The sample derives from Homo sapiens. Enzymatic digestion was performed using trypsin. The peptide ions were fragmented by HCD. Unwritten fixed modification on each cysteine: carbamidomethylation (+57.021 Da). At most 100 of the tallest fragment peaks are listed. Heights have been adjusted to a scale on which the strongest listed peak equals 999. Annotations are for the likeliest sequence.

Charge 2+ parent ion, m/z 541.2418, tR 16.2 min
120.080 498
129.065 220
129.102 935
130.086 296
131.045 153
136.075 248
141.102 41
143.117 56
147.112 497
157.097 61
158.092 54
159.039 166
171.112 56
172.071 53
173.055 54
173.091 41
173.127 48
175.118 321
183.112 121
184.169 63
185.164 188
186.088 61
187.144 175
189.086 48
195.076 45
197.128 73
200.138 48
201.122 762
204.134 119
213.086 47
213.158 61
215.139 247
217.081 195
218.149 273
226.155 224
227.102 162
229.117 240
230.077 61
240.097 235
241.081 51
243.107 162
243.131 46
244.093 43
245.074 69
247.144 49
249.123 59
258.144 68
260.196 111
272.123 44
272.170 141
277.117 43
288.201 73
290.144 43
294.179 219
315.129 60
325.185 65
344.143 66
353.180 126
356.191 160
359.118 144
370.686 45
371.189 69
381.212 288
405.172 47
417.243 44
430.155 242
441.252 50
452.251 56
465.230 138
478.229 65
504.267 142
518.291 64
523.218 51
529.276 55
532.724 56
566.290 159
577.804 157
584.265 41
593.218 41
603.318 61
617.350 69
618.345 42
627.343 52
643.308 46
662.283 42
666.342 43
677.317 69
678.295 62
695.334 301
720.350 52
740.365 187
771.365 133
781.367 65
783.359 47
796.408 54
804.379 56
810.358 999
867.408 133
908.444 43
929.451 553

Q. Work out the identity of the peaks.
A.
147.112 y1 +K
218.149 y2 +A
381.212 y3 +Y
452.251 y4 +A
566.290 y5 +N
695.334 y6 +E
810.358 y7 +D
159.039 b1 +(carb)-D
272.123 b2 +I
129.102 y1-H2O
130.086 y1-NH3
200.138 y2-H2O
201.122 y2-NH3
677.317 y6-H2O
131.045 a1
532.724 precursor-NH3++
315.129 int. ENA
359.118 int. DEN
430.155 int. DENA
136.075 immonium Y

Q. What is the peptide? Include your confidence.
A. (carb)-DIDENAYAK, 99%

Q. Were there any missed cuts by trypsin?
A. There are none.